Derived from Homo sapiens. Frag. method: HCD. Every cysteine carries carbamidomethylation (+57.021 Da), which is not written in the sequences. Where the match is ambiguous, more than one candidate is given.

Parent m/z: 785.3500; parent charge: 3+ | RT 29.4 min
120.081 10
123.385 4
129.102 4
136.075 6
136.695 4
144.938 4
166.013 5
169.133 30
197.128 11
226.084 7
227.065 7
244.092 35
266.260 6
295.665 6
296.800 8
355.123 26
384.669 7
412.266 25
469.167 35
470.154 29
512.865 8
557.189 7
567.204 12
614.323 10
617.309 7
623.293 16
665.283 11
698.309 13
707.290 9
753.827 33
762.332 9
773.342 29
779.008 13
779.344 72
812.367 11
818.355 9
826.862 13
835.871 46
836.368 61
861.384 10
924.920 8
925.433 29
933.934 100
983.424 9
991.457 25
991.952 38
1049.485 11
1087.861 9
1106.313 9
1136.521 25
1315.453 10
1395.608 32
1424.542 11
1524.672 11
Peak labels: 933.934 = y17²⁺ | 779.344 = parent-NH3³⁺ | 836.368 = y15²⁺ M+1 | 835.871 = y15²⁺ | 991.952 = y18²⁺ M+1 | 244.092 = b2 | 469.167 = b4-H2O | 753.827 = y14-NH3²⁺ | 1395.608 = y13 | 169.133 = int(PV-CO) | 470.154 = b4-NH3 | 355.123 = b3-NH3 | 412.266 = y3 | 991.457 = y18²⁺ | 1136.521 = y10 | 779.008 = parent-H2O³⁺ | 826.862 = y15-H2O²⁺ | 698.309 = y13²⁺ | 567.204 = b5-NH3 | 1049.485 = y9 | 665.283 = b6-H2O | 197.128 = int(PV) | 120.081 = F immonium | 614.323 = y5 | 762.332 = y14²⁺ | 924.920 = y17-H2O²⁺ | 226.084 = b2-H2O | 227.065 = b2-NH3 | 136.075 = Y immonium | 129.102 = y1-H2O
Putative peptide: QDQDPVFQGSDSSGYQSDHKK at M+1 (90%)
PTMs: none
Formula: C98H145N29O39
Calculated mass: 2352.0254 Da
Matched intensity: 76%
From protein: DNA-directed RNA polymerase I subunit RPA43 (POLR1F, Q3B726)
Protein positions: 288-308
Precursor neutral mass: 2353.028 Da (M+1 peak)
Order not fixed by the main ion series: Q1-D2, P5-V6, G9-D11, S13-Q16, S17-D18, H19-K21